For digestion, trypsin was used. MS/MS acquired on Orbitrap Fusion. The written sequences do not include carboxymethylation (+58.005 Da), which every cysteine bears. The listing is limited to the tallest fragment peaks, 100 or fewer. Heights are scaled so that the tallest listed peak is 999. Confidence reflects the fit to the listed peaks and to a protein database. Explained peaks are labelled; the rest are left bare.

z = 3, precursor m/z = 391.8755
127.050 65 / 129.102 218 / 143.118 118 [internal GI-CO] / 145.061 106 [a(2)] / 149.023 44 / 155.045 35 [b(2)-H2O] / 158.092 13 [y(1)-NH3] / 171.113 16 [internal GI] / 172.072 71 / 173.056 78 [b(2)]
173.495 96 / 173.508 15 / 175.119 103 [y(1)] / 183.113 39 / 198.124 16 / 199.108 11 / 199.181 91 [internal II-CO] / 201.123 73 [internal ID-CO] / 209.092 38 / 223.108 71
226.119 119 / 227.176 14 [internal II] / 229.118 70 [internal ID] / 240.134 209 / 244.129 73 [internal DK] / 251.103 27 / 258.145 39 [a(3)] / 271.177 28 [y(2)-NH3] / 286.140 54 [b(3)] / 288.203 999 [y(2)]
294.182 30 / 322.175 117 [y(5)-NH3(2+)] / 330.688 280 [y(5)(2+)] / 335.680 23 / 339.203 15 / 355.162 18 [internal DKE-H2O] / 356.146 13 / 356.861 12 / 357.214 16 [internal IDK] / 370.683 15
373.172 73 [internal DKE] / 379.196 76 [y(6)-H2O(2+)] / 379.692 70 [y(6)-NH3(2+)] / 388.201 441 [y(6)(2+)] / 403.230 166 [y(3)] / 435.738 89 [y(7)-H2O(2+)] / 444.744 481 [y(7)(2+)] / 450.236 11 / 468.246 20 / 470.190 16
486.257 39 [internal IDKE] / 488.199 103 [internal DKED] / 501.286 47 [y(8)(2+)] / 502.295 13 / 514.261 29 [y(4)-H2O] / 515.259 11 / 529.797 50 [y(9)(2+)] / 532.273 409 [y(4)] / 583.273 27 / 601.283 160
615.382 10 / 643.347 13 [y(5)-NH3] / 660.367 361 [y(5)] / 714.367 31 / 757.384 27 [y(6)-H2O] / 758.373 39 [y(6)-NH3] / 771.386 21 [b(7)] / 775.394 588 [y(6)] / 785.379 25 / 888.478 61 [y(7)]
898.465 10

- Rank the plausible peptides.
  DGIIDKEDLR
Est. probability: 99%

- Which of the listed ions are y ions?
  y1, y2, y3, y4, y5, y6, y7, y8 and y9.

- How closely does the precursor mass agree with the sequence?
  By calculation the m/z is 391.8752, which means an error of +0.8 ppm.